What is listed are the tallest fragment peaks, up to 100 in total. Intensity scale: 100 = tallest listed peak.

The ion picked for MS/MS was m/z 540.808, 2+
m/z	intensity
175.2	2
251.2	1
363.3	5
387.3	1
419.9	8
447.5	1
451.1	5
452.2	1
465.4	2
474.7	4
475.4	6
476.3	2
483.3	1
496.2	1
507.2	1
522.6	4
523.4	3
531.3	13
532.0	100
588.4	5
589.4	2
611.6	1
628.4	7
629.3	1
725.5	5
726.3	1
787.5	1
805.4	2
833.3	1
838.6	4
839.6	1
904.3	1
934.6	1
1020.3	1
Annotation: 532.0 [prec-18(2+)] | 419.9 [y7(2+)] | 363.3 [y6(2+)] | 725.5 [y6] | 838.6 [y7] | 839.6 [y7 13C]
Candidate sequences:
1. EILHLAQEK	very strong, 99%
PTMs: none; Molecular formula: C48H81N13O15; Protein: ATP-citrate synthase (M408DRAFT_13686, A0A0C3BPI3); Position in protein: 652-660; Organism: Serendipita vermifera

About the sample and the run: Sample origin: Serendipita vermifera MAFF 305830. The study characterises how two endomycorrhizal Serendipitaceae fungi, Serendipita vermifera and Serendipita bescii, respond at the protein level to nitrogen or phosphorus starvation in vitro. Each fungus was grown in control, nitrogen-starved and phosphorus-starved conditions in biological triplicate, and the culture supernatant proteome was profiled, mostly with duplicate injections. The sample: method: 2D LC-MS/MS, LTQ Orbitrap. Cleavage enzyme: trypsin. Expect fragment mass errors of up to 0.5 m/z.